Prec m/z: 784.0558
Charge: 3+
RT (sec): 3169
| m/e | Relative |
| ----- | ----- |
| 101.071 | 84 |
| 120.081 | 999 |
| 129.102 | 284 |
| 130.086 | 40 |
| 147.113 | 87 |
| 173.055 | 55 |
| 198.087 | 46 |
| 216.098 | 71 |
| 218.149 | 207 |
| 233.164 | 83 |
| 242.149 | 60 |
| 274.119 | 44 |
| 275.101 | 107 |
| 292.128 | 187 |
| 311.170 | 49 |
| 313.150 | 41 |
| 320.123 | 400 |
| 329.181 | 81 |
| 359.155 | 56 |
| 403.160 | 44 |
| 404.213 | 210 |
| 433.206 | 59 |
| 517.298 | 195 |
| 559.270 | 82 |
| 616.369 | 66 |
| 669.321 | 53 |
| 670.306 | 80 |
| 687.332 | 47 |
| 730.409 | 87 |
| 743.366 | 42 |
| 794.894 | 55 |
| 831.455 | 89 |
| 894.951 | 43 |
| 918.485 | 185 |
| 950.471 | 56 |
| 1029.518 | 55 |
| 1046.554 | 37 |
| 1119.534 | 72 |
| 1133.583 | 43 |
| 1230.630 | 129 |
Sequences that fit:
1. N(deam)GFIQSLKDDPSQSTNVLGEAK with an M+1 precursor: 0.90
Chemical formula: C100H161N27O38
Monoisotopic mass: 2348.1496 Da
Cleavages seen: 16 of 21
Species: Staphylococcus aureus
Precursor neutral mass: 2349.146 Da (M+1 peak)
Stretches of unproven order: N1-G2, S6-L7, K8-D10, G19-E20
Annotation: y1 = 147.113, y2 = 218.149, y4 = 404.213, y5 = 517.298, y6 = 616.369, y7 = 730.409, y8 = 831.455, y9 = 918.485, y10 = 1046.554, y11 = 1133.583, y12 = 1230.630, y15++ = 794.894, y17++ = 894.951, b2 = 173.055, b3 = 320.123, b4 = 433.206, b10 = 1119.534, y1-H2O = 129.102, y1-NH3 = 130.086, y3-H2O = 329.181, y10-NH3 = 1029.518, y18-NH3++ = 950.471, b7-H2O = 743.366, a3 = 292.128, int. QS-H2O = 198.087, int. QS = 216.098, int. IQ = 242.149, int. PSQ = 313.150, int. KDD = 359.155, imm Q = 101.071, imm F = 120.081

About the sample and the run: The analysed material came from Homo sapiens. Sample conditions: material: cells; health: clear cell renal cell carcinoma; treatment: rabbit IgG control pull-down. The proteins were cleaved with trypsin. Instrument: Q Exactive; fragmentation: HCD.